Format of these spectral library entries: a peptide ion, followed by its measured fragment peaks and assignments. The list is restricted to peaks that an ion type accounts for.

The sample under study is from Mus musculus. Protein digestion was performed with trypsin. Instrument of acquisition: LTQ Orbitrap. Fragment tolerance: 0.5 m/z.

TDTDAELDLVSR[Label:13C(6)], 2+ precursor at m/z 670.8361
mz:217.09 int:29 <b(2)>
mz:268.22 int:145 <y(2)>
mz:367.33 int:87 <y(3)>
mz:415.25 int:25 <b(4)-18>
mz:480.43 int:92 <y(4)>
mz:504.37 int:70 <b(5)>
mz:512.52 int:244 <y(9)^2>
mz:562.87 int:48 <y(10)^2>
mz:595.54 int:213 <y(5)>
mz:615.37 int:111 <b(6)-18>
mz:633.19 int:124 <b(6)>
mz:661.82 int:1000 <parent-18^2>
mz:708.49 int:352 <y(6)>
mz:746.37 int:89 <b(7)>
mz:837.56 int:225 <y(7)>
mz:843.37 int:31 <b(8)-18>
mz:861.40 int:78 <b(8)>
mz:908.65 int:128 <y(8)>
mz:956.48 int:47 <b(9)-18>
mz:974.42 int:74 <b(9)>
mz:1023.54 int:74 <y(9)>
mz:1055.49 int:109 <b(10)-18>
mz:1073.48 int:166 <b(10)>
mz:1124.58 int:153 <y(10)>
mz:1160.68 int:31 <b(11)>
Posterior probability: 99%

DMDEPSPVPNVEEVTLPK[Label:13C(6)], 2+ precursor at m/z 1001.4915
mz:464.51 int:54 <y(4)>
mz:491.19 int:41 <b(4)>
mz:566.45 int:49 <y(10)^2>
mz:664.57 int:104 <y(12)^2>
mz:692.59 int:33 <y(6)>
mz:756.48 int:771 <y(14)^2>
mz:821.37 int:113 <y(7)>
mz:843.57 int:143 <a(8)>
mz:853.40 int:116 <b(8)-18>
mz:854.47 int:29 <b(8)-18 M+1>
mz:871.42 int:294 <b(8)>
mz:872.34 int:41 <b(8) M+1>
mz:878.69 int:39 <y(16)^2>
mz:940.52 int:28 <a(9)>
mz:1131.65 int:1000 <y(10)>
mz:1132.76 int:202 <y(10) M+1>
mz:1181.47 int:30 <b(11)>
mz:1327.88 int:315 <y(12)>
mz:1328.90 int:70 <y(12) M+1>
mz:1414.82 int:55 <y(13)>
mz:1439.68 int:34 <b(13)>
mz:1512.00 int:242 <y(14)>
mz:1513.01 int:131 <y(14) M+1>
mz:1538.51 int:28 <b(14)>
mz:1621.75 int:25 <b(15)-18>
mz:1639.64 int:46 <b(15)>
mz:1640.68 int:25 <b(15) M+1>
mz:1734.79 int:70 <b(16)-18>
mz:1752.79 int:338 <b(16)>
mz:1753.81 int:168 <b(16) M+1>
Posterior probability: 99%

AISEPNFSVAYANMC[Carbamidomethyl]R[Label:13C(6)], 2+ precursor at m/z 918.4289
mz:383.34 int:95 <b(4)-18>
mz:401.20 int:80 <b(4)>
mz:586.24 int:538 <y(4)>
mz:612.25 int:62 <b(6)>
mz:657.39 int:559 <y(5)>
mz:658.44 int:135 <y(5) M+1>
mz:709.53 int:129 <y(12)-18^2>
mz:718.37 int:1000 <y(12)^2>
mz:742.45 int:84 <b(7)-17>
mz:782.99 int:250 <y(13)^2>
mz:820.38 int:853 <y(6)>
mz:826.26 int:456 <y(14)^2>
mz:828.46 int:62 <b(8)-18>
mz:846.42 int:118 <b(8)>
mz:873.28 int:69 <y(7)-18>
mz:891.38 int:917 <y(7)>
mz:892.34 int:71 <y(7) M+1>
mz:927.38 int:64 <b(9)-18>
mz:945.42 int:134 <b(9)>
mz:990.47 int:208 <y(8)>
mz:998.44 int:177 <b(10)-18>
mz:1016.62 int:148 <b(10)>
mz:1077.45 int:487 <y(9)>
mz:1161.66 int:404 <b(11)-18>
mz:1224.74 int:127 <y(10)>
mz:1250.62 int:131 <b(12)>
mz:1338.67 int:59 <y(11)>
mz:1364.52 int:89 <b(13)>
mz:1418.55 int:79 <y(12)-17>
mz:1435.75 int:758 <y(12)>
mz:1651.84 int:62 <y(14)>
Posterior probability: 99%